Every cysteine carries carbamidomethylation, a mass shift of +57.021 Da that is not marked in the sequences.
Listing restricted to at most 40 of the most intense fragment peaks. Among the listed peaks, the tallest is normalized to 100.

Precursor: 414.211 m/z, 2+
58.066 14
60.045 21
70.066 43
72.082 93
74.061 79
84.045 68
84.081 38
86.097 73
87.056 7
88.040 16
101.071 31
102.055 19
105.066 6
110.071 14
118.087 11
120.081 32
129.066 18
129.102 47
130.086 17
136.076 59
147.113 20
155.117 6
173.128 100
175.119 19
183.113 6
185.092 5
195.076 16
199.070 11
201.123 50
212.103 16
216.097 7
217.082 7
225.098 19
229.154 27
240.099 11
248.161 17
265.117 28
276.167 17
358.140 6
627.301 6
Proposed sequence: TVESYTK (75%); or other (25%)
Measured neutral mass: 826.407 Da
Peak identities: 147.113 (y1) | 248.161 (y2) | 627.301 (y5) | 201.123 (b2) | 129.102 (y1-18) | 130.086 (y1-17) | 183.113 (b2-18) | 74.061 (a1) | 173.128 (a2) | 199.070 (int. ES-18) | 217.082 (int. ES) | 265.117 (int. YT) | 60.045 (Imm-S) | 72.082 (Imm-V) | 84.045 (Imm-E-18) | 84.081 (Imm-K-17) | 102.055 (Imm-E) | 136.076 (Imm-Y)

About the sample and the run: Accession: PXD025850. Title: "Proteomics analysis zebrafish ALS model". Species of origin: Danio rerio. Experimental condition: material: whole larvae; time: 6 days post fertilization. Cleaved with trypsin. Tandem mass spectra were obtained on Q Exactive.